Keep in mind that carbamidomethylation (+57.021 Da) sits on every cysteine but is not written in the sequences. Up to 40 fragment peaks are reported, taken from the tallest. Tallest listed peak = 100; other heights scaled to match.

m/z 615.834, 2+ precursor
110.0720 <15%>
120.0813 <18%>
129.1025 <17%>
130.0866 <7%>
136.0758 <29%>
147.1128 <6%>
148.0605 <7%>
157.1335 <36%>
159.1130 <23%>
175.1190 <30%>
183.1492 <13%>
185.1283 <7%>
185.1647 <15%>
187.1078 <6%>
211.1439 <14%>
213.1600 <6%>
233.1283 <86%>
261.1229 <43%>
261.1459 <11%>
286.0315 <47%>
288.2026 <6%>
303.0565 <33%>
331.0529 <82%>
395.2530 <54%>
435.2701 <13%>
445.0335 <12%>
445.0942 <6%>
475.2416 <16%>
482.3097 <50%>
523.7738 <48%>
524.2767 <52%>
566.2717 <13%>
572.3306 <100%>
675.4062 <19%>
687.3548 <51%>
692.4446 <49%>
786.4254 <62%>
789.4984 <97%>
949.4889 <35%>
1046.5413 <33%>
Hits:
  ALPYVDHFLR, 99%
PTMs: none; Chemical formula: C59H87N15O14; Monoisotopic mass: 1229.6557 Da; Bond coverage: 8 of 9; Source protein: Large ribosomal subunit protein uL29m (MRPL47, Q9HD33); Location: 201-210; Taxon: Homo sapiens; Order not fixed by the main ion series: A1-L2
Peak annotations:
110.0720 <15%> [Imm-H]
120.0813 <18%> [Imm-F]
129.1025 <17%> [none]
130.0866 <7%> [none]
136.0758 <29%> [Imm-Y]
147.1128 <6%> [none]
148.0605 <7%> [none]
157.1335 <36%> [a2]
159.1130 <23%> [none]
175.1190 <30%> [y1]
183.1492 <13%> [none]
185.1283 <7%> [b2]
185.1647 <15%> [none]
187.1078 <6%> [none]
211.1439 <14%> [none]
213.1600 <6%> [none]
233.1283 <86%> [none]
261.1229 <43%> [none]
261.1459 <11%> [none]
286.0315 <47%> [none]
288.2026 <6%> [y2]
303.0565 <33%> [none]
331.0529 <82%> [none]
395.2530 <54%> [none]
435.2701 <13%> [y3]
445.0335 <12%> [none]
445.0942 <6%> [none]
475.2416 <16%> [none]
482.3097 <50%> [none]
523.7738 <48%> [y8^2]
524.2767 <52%> [y8^2 13C]
566.2717 <13%> [none]
572.3306 <100%> [y4]
675.4062 <19%> [none]
687.3548 <51%> [y5]
692.4446 <49%> [none]
786.4254 <62%> [y6]
789.4984 <97%> [none]
949.4889 <35%> [y7]
1046.5413 <33%> [y8]

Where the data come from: Species: Homo sapiens. Fragmentation technique: HCD.